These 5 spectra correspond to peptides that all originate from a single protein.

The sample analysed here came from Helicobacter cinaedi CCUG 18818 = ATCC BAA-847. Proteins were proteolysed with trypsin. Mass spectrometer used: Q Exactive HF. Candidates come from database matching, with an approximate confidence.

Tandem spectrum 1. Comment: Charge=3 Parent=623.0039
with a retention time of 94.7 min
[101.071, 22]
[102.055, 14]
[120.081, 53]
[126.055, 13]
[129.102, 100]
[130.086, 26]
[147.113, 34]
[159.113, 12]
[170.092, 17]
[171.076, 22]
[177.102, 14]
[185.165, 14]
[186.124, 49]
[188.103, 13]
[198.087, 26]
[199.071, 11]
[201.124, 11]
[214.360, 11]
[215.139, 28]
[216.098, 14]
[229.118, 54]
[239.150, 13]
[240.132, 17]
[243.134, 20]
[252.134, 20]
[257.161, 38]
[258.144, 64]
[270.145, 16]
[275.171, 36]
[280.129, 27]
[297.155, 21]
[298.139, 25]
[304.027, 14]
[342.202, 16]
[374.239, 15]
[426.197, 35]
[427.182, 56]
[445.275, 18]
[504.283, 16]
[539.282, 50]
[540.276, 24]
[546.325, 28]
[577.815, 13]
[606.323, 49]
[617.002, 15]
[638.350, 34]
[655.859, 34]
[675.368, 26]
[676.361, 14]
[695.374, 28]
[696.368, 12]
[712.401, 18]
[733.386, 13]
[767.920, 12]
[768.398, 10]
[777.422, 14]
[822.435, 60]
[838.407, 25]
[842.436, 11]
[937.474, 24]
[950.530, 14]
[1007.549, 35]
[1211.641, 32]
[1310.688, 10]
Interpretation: QSVELVGFGKFETAVQK (0.99)
Identified fragments: a1 (101.071) | Imm-E (102.055) | Imm-F (120.081) | y1-H2O (129.102) | y1-NH3 (130.086) | y1 (147.113) | internal-GK (186.124) | a2 (188.103) | b2-H2O (198.087) | b2-NH3 (199.071) | internal-VE-CO (201.124) | internal-EL-CO (215.139) | b2 (216.098) | internal-VE (229.118) | internal-EL (243.134) | y2-H2O (257.161) | y2-NH3 (258.144) | y2 (275.171) | b3-H2O (297.155) | b3-NH3 (298.139) | internal-VEL (342.202) | y3 (374.239) | b4-H2O (426.197) | b4-NH3 (427.182) | y4 (445.275) | y9^2+ (504.283) | b5-H2O (539.282) | y5 (546.325) | y10^2+ (577.815) | y11^2+ (606.323) | precursor-H2O^3+ (617.002) | b6-H2O (638.350) | y12^2+ (655.859) | y6 (675.368) | b7-H2O (695.374) | y13^2+ (712.401) | y14-H2O^2+ (767.920) | y7 (822.435) | b8-H2O (842.436) | y8 (950.530) | y9 (1007.549) | y11 (1211.641)

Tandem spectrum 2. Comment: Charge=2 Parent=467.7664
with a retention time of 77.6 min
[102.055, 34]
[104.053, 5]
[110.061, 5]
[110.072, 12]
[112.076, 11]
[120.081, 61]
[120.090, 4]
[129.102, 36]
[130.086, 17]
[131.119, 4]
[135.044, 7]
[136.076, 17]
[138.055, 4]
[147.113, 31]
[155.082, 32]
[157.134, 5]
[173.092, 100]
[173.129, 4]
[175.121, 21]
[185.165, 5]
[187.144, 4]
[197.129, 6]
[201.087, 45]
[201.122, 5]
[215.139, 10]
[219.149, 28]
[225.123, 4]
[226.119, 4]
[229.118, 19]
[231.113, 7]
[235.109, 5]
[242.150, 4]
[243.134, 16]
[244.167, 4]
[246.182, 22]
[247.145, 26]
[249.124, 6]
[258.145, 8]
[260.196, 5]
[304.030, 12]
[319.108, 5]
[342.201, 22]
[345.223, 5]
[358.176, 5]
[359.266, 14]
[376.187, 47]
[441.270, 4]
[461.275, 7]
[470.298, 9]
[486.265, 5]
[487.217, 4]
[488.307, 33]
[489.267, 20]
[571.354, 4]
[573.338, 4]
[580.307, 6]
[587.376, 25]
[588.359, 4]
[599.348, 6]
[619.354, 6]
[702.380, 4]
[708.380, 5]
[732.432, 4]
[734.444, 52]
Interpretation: AEFVELVK (0.99)
Identified fragments: Imm-E (102.055) | Imm-F (120.081) | y1-H2O (129.102) | y1-NH3 (130.086) | y1 (147.113) | a2 (173.092) | b2 (201.087) | internal-VE-CO (201.122) | internal-EL-CO (215.139) | internal-FV-CO (219.149) | internal-EL-H2O (225.123) | internal-VE (229.118) | internal-EL (243.134) | y2 (246.182) | internal-FV (247.145) | internal-VEL (342.201) | internal-EFV-H2O (358.176) | y3 (359.266) | internal-EFV (376.187) | internal-VELV (441.270) | y4-H2O (470.298) | y4 (488.307) | y5 (587.376) | y6 (734.444)

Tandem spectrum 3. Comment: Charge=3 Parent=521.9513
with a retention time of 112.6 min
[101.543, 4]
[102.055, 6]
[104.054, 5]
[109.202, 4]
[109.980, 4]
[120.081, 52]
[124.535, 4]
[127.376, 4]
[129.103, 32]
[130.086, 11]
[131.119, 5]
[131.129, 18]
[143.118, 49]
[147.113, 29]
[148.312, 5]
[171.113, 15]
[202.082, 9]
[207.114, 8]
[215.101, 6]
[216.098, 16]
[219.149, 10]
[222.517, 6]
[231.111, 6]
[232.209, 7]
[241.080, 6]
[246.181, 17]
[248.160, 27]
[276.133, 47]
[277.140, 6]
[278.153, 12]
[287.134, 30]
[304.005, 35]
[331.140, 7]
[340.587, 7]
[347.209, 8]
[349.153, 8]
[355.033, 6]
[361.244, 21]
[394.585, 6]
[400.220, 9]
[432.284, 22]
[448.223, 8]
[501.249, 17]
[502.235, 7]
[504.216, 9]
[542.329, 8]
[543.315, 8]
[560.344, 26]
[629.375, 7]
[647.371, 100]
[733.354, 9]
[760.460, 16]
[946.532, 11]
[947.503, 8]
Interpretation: AVNSFVDAISQALTK (0.99)
Identified fragments: Imm-F (120.081) | y1-H2O (129.103) | y1-NH3 (130.086) | a2 (143.118) | y1 (147.113) | b2 (171.113) | internal-NS (202.082) | internal-VD (215.101) | internal-SQ (216.098) | y2 (248.160) | internal-SQA (287.134) | internal-NSF-H2O (331.140) | internal-NSF (349.153) | y3 (361.244) | internal-AISQ (400.220) | y4 (432.284) | internal-VNSF (448.223) | b5-H2O (501.249) | b5-NH3 (502.235) | y5-H2O (542.329) | y5-NH3 (543.315) | y5 (560.344) | y6 (647.371) | b7 (733.354) | y7 (760.460) | y9 (946.532)

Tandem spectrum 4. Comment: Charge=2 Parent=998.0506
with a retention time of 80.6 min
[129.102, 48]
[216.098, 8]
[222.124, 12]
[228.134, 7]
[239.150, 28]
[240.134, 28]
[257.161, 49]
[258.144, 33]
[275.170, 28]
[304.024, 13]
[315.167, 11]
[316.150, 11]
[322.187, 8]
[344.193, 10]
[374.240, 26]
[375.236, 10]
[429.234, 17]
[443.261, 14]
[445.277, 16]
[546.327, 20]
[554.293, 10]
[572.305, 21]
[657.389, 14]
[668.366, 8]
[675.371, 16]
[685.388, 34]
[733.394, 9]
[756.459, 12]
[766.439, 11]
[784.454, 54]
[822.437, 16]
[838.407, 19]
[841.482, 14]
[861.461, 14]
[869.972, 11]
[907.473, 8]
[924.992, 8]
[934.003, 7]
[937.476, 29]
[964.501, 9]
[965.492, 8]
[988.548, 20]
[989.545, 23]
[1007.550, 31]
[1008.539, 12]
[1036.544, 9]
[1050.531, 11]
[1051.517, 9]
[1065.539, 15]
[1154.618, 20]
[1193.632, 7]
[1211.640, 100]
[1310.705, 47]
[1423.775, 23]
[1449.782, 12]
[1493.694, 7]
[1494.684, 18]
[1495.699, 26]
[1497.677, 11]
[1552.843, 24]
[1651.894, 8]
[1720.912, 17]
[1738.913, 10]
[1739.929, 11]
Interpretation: KQSVELVGFGKFETAVQK (0.99)
Identified fragments: y1-H2O (129.102) | internal-QS (216.098) | internal-VQ (228.134) | b2-H2O (239.150) | b2-NH3 (240.134) | b2 (257.161) | y2-NH3 (258.144) | y2 (275.170) | internal-QSV (315.167) | internal-SVE (316.150) | b3 (344.193) | y3 (374.240) | internal-SVEL (429.234) | b4 (443.261) | y4 (445.277) | y5 (546.327) | b5-H2O (554.293) | b5 (572.305) | a6 (657.389) | b6-NH3 (668.366) | y6 (675.371) | b6 (685.388) | a7 (756.459) | b7-H2O (766.439) | b7 (784.454) | y7 (822.437) | b8 (841.482) | y16-NH3^2+ (861.461) | y16^2+ (869.972) | b17^2+ (924.992) | y17^2+ (934.003) | b9 (988.548) | precursor-NH3^2+ (989.545) | y9 (1007.550) | y10 (1154.618) | y11-H2O (1193.632) | y11 (1211.640) | y12 (1310.705) | y13 (1423.775) | b13 (1449.782) | y14 (1552.843) | y15 (1651.894) | b16 (1720.912)

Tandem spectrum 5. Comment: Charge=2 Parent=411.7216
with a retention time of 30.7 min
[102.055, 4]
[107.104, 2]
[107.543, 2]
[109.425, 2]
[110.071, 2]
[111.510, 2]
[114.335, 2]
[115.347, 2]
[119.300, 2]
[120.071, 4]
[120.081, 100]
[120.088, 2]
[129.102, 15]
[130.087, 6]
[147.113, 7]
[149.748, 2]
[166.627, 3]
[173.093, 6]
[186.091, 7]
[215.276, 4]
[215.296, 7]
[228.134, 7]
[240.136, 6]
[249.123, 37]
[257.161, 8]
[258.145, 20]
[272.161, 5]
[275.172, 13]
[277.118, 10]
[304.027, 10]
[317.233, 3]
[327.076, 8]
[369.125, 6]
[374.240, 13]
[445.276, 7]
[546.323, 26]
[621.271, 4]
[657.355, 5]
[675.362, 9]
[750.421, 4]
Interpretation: FETAVQK (0.99)
Identified fragments: Imm-E (102.055) | Imm-F (120.081) | y1-H2O (129.102) | y1-NH3 (130.087) | y1 (147.113) | internal-TA (173.093) | internal-VQ (228.134) | a2 (249.123) | y2-H2O (257.161) | y2-NH3 (258.145) | internal-TAV (272.161) | y2 (275.172) | b2 (277.118) | y3 (374.240) | y4 (445.276) | y5 (546.323) | y6-H2O (657.355) | y6 (675.362)

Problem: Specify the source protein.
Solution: DNA-binding protein HU (hup, A0AAI8QHU3).

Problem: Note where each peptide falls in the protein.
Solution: AEFVELVK (4-11), AVNSFVDAISQALTK (25-39), KQSVELVGFGKFETAVQK (40-57), QSVELVGFGKFETAVQK (41-57), FETAVQK (51-57).

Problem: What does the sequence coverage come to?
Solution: They account for 41 of the protein's 95 residues (43%).